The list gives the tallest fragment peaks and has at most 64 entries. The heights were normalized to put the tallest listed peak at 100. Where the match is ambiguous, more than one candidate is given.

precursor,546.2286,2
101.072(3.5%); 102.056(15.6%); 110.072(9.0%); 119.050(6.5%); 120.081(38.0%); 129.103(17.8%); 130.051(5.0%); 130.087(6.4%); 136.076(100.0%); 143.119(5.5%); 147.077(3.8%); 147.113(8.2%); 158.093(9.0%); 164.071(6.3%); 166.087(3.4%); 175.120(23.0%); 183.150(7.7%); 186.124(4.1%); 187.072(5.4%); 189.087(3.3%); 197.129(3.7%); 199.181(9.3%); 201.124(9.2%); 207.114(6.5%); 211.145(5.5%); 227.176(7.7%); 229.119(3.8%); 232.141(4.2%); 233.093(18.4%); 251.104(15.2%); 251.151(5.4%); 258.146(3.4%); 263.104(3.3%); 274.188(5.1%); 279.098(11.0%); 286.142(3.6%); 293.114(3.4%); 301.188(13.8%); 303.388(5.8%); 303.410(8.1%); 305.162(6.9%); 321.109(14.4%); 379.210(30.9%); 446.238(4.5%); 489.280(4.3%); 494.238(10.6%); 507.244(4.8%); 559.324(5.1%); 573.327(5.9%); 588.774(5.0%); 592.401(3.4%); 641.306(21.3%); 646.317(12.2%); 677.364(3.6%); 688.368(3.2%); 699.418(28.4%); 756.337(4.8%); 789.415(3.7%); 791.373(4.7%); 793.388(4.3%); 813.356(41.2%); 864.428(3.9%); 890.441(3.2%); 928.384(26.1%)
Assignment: YDGDFDFGR, 99%
Formula: C49H62N12O17
Calculated mass: 1090.4356 Da
Mass error: +6.5 ppm
Annotated peaks:
| m/z | ion |
|---|---|
| 136.076 | imm. Y |
| 813.356 | y7 |
| 120.081 | imm. F |
| 379.210 | y3 |
| 928.384 | y8 |
| 175.120 | y1 |
| 641.306 | y5 |
| 251.104 | a2 |
| 279.098 | b2 |
| 494.238 | y4 |
| 158.093 | y1-NH3 |
| 756.337 | y6 |
| 232.141 | y2 |
| 263.104 | int. DF |

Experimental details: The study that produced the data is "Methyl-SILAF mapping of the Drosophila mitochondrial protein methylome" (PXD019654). The specimen is from Drosophila melanogaster. Digestion of the proteins employed trypsin. Dissociation method: HCD.